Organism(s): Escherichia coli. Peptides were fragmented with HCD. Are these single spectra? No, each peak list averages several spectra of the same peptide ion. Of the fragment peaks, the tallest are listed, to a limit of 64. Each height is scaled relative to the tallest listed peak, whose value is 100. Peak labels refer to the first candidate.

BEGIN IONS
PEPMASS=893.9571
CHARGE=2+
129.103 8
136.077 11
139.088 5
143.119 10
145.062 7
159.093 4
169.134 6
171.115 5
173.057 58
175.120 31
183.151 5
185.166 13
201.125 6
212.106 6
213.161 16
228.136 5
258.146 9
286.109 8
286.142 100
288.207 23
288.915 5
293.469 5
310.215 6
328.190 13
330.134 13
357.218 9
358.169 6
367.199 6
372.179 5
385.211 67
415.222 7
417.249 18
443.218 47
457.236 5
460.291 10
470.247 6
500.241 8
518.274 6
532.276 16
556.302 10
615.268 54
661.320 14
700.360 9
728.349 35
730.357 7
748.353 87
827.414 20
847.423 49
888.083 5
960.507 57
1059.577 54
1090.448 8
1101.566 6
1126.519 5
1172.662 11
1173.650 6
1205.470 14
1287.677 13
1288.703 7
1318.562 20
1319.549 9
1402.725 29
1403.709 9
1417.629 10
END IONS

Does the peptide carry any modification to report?
Reportable modification: yes; carbamylation on the N-terminus.

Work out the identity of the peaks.
175.120  y1 +R
288.207  y2 +I
417.249  y3 +E
532.276  y4 +D
661.320  y5 +E
748.353  y6 +S
847.423  y7 +V
960.507  y8 +L
1059.577  y9 +V
1172.662  y10 +I
1402.725  y12 +DD
173.057  b1 +(carb)-E
286.142  b2 +L
385.211  b3 +V
500.241  b4 +D
615.268  b5 +D
728.349  b6 +I
827.414  b7 +V
367.199  b3-18
145.062  a1
258.146  a2
357.218  a3
700.360  a6
185.166  internal-LV-28
213.161  internal-LV
328.190  internal-LVD
330.134  internal-VDD
358.169  internal-DEI
443.218  internal-LVDD
1173.650  y10 iso1
1403.709  y12 iso1

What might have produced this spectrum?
{"(carb)-ELVDDIVLVSEDEIR": 0.99}

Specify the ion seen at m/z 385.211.
The ion b3 gives the peak at m/z 385.211; it corresponds to the first 3 residues (ELV), charge 1+.